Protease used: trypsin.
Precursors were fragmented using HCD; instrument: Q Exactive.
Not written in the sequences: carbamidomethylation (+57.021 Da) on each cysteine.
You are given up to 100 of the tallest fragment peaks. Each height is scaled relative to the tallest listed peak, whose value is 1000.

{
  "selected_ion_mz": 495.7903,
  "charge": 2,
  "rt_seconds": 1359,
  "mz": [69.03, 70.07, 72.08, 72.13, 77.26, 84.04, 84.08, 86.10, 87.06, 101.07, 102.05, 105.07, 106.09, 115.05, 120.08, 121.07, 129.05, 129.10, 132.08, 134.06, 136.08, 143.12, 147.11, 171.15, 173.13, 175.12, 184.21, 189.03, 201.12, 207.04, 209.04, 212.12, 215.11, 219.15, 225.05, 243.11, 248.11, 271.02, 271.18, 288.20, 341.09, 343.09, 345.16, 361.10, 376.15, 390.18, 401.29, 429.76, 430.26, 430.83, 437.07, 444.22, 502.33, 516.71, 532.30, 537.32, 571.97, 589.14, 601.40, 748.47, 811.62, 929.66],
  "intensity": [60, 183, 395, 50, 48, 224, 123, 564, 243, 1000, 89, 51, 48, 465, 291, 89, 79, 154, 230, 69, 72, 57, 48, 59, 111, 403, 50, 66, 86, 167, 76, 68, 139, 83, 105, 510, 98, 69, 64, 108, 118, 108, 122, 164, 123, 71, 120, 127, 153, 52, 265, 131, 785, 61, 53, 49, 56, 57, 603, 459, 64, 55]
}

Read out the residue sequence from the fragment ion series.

The precursor, m/z 495.7903 with charge state 2+, has neutral mass 989.566 Da.

Beginning at water plus a proton (19.018), read the y ions from the C-terminus:
y1 175.12: +156.10 = R
y2 288.20: +113.08 = L/I
y3 401.29: +113.09 = L/I
y4 502.33: +101.04 = T
y5 601.40: +99.07 = V
y6 748.47: +147.07 = F
Beyond the last y ion, up to the whole peptide (MH+): 242.10 = possibly N + Q (order not shown)

b series from the N-terminal end, starting value H+ (1.007):
b 115.05: +114.04 = possibly N, or G + G
b 243.11: +128.06 = Q
b 390.18: +147.07 = F

Partial sequence: [114.04 Da]QFVTLLR. L stands for leucine or isoleucine, which have the same mass.

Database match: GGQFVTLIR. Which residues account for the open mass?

114.04: GG, 114.043 by calculation
Calculated mass 989.566 Da; observed 989.566 Da.

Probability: 99%
Peak labels: 175.12 (y1), 288.20 (y2), 401.29 (y3), 502.33 (y4), 601.40 (y5), 748.47 (y6), 115.05 (b2), 243.11 (b3), 390.18 (b4), 271.18 (y2-NH3), 429.76 (y7-H2O++), 87.06 (a2), 215.11 (a3), 173.13 (internal VT-CO), 201.12 (internal VT), 72.08 (immonium V), 84.04 (immonium Q-NH3), 86.10 (immonium L/I), 101.07 (immonium Q), 120.08 (immonium F)